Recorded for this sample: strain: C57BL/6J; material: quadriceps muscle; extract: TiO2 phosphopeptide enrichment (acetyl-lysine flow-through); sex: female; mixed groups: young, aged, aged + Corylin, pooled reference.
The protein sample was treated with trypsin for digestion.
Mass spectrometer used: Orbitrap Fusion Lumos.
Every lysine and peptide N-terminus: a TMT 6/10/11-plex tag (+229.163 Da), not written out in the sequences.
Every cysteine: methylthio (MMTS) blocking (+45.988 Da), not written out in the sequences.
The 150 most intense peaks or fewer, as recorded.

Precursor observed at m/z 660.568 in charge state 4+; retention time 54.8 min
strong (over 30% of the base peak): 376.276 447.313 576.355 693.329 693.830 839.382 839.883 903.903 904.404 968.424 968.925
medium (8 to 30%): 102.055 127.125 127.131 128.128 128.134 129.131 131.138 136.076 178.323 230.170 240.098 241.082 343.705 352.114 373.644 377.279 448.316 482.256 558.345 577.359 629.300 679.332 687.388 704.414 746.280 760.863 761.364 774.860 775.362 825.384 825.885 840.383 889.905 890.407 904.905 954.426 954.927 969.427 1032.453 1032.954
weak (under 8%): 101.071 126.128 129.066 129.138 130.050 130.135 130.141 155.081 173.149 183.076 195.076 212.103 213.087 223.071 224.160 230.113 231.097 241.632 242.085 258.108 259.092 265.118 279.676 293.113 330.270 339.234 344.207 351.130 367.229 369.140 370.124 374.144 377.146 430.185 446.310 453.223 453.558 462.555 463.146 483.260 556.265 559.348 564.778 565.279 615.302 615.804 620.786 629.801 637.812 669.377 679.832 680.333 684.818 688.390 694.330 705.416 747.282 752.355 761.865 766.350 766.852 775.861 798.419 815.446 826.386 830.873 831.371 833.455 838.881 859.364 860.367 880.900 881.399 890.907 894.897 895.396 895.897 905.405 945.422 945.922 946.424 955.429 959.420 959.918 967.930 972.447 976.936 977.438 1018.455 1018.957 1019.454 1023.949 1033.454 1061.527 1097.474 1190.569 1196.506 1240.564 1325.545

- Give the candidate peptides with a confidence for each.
  HDCDLLREQYEEEQEAK (99%)

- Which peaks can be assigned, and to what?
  [(376.28, "y1"), (447.31, "y2"), (224.16, "y2²⁺"), (576.36, "y3"), (704.41, "y4"), (833.46, "y5"), (367.23, "b1"), (482.26, "b2"), (241.63, "b2²⁺"), (746.28, "b4"), (373.64, "b4²⁺"), (859.36, "b5"), (430.19, "b5²⁺"), (972.45, "b6"), (564.78, "b7²⁺"), (629.30, "b8²⁺"), (693.33, "b9²⁺"), (462.56, "b9³⁺"), (774.86, "b10²⁺"), (839.38, "b11²⁺"), (903.90, "b12²⁺"), (968.42, "b13²⁺"), (1032.45, "b14²⁺"), (558.35, "y3-H2O"), (279.68, "y3-H2O²⁺"), (687.39, "y4-NH3"), (343.71, "y4-H2O²⁺"), (815.45, "y5-H2O"), (556.27, "b7-NH3²⁺"), (1240.56, "b8-NH3"), (620.79, "b8-NH3²⁺"), (684.82, "b9-NH3²⁺"), (766.35, "b10-NH3²⁺"), (830.87, "b11-NH3²⁺"), (894.90, "b12-H2O²⁺"), (895.40, "b12-NH3²⁺"), (959.42, "b13-H2O²⁺"), (339.23, "a1"), (831.37, "a5"), (230.11, "int. EQ-CO"), (231.10, "int. EE-CO"), (240.10, "int. EQ-H2O"), (241.08, "int. EE-H2O"), (258.11, "int. EQ"), (259.09, "int. EE"), (265.12, "int. YE-CO"), (293.11, "int. YE"), (101.07, "Q immonium"), (102.06, "E immonium"), (136.08, "Y immonium"), (230.17, "whole tag"), (126.13, "reporter"), (127.13, "reporter"), (127.13, "reporter"), (128.13, "reporter"), (128.13, "reporter"), (129.13, "reporter"), (129.14, "reporter"), (130.14, "reporter"), (130.14, "reporter"), (131.14, "reporter"), (242.09, "int. EE-H2O+i"), (344.21, "y4-H2O²⁺+i"), (374.14, "b4²⁺+i"), (377.28, "y1+i"), (448.32, "y2+i"), (483.26, "b2+i"), (559.35, "y3-H2O+i"), (565.28, "b7²⁺+i"), (577.36, "y3+i"), (629.80, "b8²⁺+i"), (688.39, "y4-NH3+i"), (693.83, "b9²⁺+i"), (694.33, "b9²⁺+2i"), (705.42, "y4+i"), (747.28, "b4+i"), (766.85, "b10-NH3²⁺+i"), (775.36, "b10²⁺+i"), (775.86, "b10²⁺+2i"), (839.88, "b11²⁺+i"), (840.38, "b11²⁺+2i"), (860.37, "b5+i"), (895.90, "b12-NH3²⁺+i"), (904.40, "b12²⁺+i"), (904.91, "b12²⁺+2i"), (905.41, "b12²⁺+3i"), (959.92, "b13-H2O²⁺+i"), (968.93, "b13²⁺+i"), (969.43, "b13²⁺+2i"), (1032.95, "b14²⁺+i"), (1033.45, "b14²⁺+2i")]

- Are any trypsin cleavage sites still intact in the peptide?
  1 missed, following R7.

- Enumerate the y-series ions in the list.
  y1, y2, y3, y4 and y5.

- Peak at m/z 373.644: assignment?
  The peak at m/z 373.644 comes from b4²⁺, that is, the first 4 residues (HDCD), charge 2+.